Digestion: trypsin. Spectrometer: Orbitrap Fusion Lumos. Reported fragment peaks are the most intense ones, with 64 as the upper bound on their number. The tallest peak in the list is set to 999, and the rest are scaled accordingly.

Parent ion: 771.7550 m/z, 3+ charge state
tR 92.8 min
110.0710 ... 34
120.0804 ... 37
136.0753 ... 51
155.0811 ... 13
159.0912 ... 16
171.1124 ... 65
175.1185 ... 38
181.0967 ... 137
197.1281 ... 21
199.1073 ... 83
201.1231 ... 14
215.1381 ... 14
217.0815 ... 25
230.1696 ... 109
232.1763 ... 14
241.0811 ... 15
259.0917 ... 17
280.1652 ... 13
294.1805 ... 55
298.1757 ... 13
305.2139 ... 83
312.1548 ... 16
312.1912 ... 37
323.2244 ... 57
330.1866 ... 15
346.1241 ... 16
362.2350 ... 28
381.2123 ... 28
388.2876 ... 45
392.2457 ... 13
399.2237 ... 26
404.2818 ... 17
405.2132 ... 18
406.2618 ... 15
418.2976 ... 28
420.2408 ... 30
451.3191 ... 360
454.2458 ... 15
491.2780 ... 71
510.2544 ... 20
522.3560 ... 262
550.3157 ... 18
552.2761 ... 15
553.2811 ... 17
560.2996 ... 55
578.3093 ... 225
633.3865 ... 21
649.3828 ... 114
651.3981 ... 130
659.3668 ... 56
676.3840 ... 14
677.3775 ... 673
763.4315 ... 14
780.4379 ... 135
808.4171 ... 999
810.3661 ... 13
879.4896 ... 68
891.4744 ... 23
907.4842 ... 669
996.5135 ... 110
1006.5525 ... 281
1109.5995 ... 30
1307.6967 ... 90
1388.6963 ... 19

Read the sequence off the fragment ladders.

The neutral mass of the precursor (m/z 771.7550, 3+) is 2312.243 Da.

Here is the y series, read from the C-terminus and starting from water plus a proton (19.018):
y1 451.3191: +432.3013 = K(+304.21)
y2 522.3560: +71.0369 = A
y3 651.3981: +129.0421 = E
y4 780.4379: +129.0398 = E
y6 996.5135: +216.0756 = tentatively D + T, or E + S, order unknown
y7 1109.5995: +113.0860 = L/I
y9 1307.6967: +198.0972 = tentatively P + T, order unknown
From the final y ion to the full peptide (MH+): 1005.55 = a gap, left open

From the N-terminus, the b series, with one proton (1.007) as its origin:
b1 362.2350: +361.2277 = G with the terminal +304.21
b2 491.2780: +129.0430 = E
b3 578.3093: +87.0313 = S
b4 677.3775: +99.0682 = V
b5 808.4171: +131.0396 = M
b6 907.4842: +99.0671 = V
b7 1006.5525: +99.0683 = V

Together the steps give (+304.21)-GESVMVV[198.0972]L[216.0756]EEAK(+304.21), with each open stretch written as its mass. Read L as L or I.

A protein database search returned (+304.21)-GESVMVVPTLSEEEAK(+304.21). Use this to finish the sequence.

198.0972 = PT (calculated 198.100)
216.0756 = SE (calculated 216.075)
Calculated mass 2312.243 Da; observed 2312.243 Da.

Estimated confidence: confident, 99%
Marked peaks: {"451.3191": "y1+", "522.3560": "y2+", "651.3981": "y3+", "780.4379": "y4+", "996.5135": "y6+", "1109.5995": "y7+", "1307.6967": "y9+", "362.2350": "b1+", "491.2780": "b2+", "578.3093": "b3+", "677.3775": "b4+", "808.4171": "b5+", "907.4842": "b6+", "1006.5525": "b7+", "633.3865": "y3-H2O+", "891.4744": "y5-H2O+", "560.2996": "b3-H2O+", "659.3668": "b4-H2O+", "550.3157": "a3+", "649.3828": "a4+", "879.4896": "a6+", "171.1124": "int(PT-CO)", "181.0967": "int(PT-H2O)", "197.1281": "int(VP)", "199.1073": "int(PT)", "201.1231": "int(LS)", "215.1381": "int(TL)", "217.0815": "int(ES)", "241.0811": "int(EE-H2O)", "259.0917": "int(EE)", "280.1652": "int(VPT-H2O)", "294.1805": "int(PTL-H2O)", "298.1757": "int(VPT)", "312.1912": "int(PTL)", "330.1866": "int(VMV)", "346.1241": "int(SEE)", "399.2237": "int(PTLS)", "305.2139": "tag ion"}